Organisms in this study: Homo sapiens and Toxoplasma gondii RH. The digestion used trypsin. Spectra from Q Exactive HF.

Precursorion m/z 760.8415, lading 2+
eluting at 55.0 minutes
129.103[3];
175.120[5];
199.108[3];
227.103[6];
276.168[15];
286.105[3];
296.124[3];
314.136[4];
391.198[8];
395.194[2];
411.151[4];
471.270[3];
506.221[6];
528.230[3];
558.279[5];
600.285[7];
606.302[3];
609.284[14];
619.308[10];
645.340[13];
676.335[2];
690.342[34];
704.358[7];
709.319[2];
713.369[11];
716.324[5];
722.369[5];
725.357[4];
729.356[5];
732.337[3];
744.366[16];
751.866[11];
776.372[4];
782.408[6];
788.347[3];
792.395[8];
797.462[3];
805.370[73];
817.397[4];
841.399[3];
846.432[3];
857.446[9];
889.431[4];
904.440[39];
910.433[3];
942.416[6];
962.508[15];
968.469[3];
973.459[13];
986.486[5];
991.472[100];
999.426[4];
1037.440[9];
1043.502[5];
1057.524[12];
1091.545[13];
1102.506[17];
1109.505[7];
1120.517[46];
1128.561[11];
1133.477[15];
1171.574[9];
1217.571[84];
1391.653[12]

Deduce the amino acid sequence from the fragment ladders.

Precursor m/z 760.8415 at 2+ works out to 1519.668 Da neutral mass.

Here is the y series, read from the C-terminus and starting from water plus a proton (19.018):
y1 175.120: +156.102 = R
y2 276.168: +101.048 = T
y3 391.198: +115.030 = D
y4 506.221: +115.023 = D
y5 619.308: +113.087 = L/I
y6 690.342: +71.034 = A
y7 805.370: +115.028 = D
y8 904.440: +99.070 = V
y9 991.472: +87.032 = S
y10 1120.517: +129.045 = E
y11 1217.571: +97.054 = P
Final y -> MH+: 303.10 = residues not identified by this step

So far the sequence reads {303.10}PESVDALDDTR, with masses in place of the unread parts. I and L are not distinguished.

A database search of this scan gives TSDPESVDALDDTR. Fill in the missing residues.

303.10 = TSD (calculated 303.107)
Its calculated mass is 1519.664 Da, and the precursor gives 1519.668.

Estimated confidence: very strong
Peak labels: 175.120: y1, 199.108: PE-CO internal, 227.103: PE internal, 276.168: y2, 286.105: b3-H2O, 296.124: PES-H2O internal, 314.136: PES internal, 391.198: y3, 506.221: y4, 528.230: PESVD internal, 600.285: y11-H2O 2+, 609.284: y11 2+, 619.308: y5, 690.342: y6, 788.347: y7-NH3, 805.370: y7, 904.440: y8, 973.459: y9-H2O, 991.472: y9, 1102.506: y10-H2O, 1120.517: y10, 1217.571: y11